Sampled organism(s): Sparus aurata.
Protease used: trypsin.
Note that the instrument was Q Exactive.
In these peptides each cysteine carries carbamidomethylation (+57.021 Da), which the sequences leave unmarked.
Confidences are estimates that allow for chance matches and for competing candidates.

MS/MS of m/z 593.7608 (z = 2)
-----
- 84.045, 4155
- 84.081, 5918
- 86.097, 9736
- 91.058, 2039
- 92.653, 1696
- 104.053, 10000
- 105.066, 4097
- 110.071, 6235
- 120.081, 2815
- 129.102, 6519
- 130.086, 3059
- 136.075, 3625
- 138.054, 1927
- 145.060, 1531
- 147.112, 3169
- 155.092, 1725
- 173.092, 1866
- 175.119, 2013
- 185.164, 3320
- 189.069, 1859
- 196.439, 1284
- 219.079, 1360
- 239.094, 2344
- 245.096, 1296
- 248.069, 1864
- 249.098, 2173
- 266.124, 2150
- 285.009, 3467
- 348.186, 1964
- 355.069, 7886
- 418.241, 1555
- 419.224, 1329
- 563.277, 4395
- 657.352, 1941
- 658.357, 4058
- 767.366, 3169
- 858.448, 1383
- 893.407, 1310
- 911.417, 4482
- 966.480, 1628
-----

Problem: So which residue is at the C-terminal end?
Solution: Lysine (K)

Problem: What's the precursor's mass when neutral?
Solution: Result 1185.507 Da; calc: (m/z − 1.00728) × 2.

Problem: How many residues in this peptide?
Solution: Peptide length = 14 residues.

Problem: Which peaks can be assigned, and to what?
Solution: y(1) +K (147.112), y(4) +GGS (348.186), y(5) +A (419.224), y(7) +GS (563.277), y(9) +GF (767.366), y(11) +GS (911.417), b(2) +SG (145.060), y(1)-H2O (129.102), y(1)-NH3 (130.086), y(11)-H2O (893.407), K-NH3 immonium (84.081), M immonium (104.053), F immonium (120.081)

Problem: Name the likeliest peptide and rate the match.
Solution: SGMGSGFGSAGGSK
Probability correct: 0.99

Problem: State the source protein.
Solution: Keratin 18b (LOC115584132, A0A671XAV3), residues 65 to 78.

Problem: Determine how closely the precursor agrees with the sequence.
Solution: Calculated m/z 593.7615 implies an error of -1.2 ppm.

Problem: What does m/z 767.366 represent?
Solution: mz=767.366; ion=y(9); description=the last 9 residues (GFGSAGGSK), charge 1+

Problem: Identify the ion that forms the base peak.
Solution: The ion at m/z 104.053 is M immonium, corresponding to the immonium ion of methionine.